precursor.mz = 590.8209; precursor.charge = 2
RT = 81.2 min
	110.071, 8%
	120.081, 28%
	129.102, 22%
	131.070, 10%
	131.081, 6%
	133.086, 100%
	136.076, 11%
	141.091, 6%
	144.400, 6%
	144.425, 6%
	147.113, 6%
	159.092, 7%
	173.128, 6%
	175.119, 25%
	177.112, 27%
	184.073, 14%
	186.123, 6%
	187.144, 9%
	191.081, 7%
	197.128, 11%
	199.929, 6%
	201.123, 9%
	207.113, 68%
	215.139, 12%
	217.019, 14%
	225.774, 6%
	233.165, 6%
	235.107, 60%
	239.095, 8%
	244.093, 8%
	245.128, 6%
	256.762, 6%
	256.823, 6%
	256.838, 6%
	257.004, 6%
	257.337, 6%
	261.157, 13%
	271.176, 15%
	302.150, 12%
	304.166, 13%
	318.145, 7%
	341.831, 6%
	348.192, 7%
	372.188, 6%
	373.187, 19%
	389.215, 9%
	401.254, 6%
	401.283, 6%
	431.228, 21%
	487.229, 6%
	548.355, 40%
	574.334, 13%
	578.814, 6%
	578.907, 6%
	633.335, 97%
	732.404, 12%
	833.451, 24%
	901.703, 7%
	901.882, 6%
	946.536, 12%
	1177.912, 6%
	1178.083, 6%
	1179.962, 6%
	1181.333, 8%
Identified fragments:
- y1, 147.113
- y2, 261.157
- y3, 389.215
- y5, 633.335
- y6, 732.404
- y7, 833.451
- y8, 946.536
- b2, 235.107
- b3, 348.192
- y1-H2O, 129.102
- y3-NH3, 372.188
- b4-H2O, 431.228
- a2, 207.113
- int(PFQ), 373.187
- int(PFQN), 487.229
- imm. F, 120.081
Interpretation: SFITVPFQNK [very strong]
PTMs: none | Calculated monoisotopic mass: 1179.6288 Da | Mass error: -1.3 ppm | Explained intensity: 43% | Bonds covered: 7 of 9 | Order not shown by the fragments: S1-F2, P6-F7

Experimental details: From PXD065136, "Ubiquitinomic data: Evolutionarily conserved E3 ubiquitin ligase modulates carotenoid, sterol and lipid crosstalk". Taxon: Phaffia rhodozyma. Sample details: strain: CBS 6938; material: cells; time: 12 h culture; extract: K-ε-GG ubiquitin remnant peptide enrichment. Proteins were subjected to digestion with trypsin. Spectra from Q Exactive HF-X, fragmentation method HCD.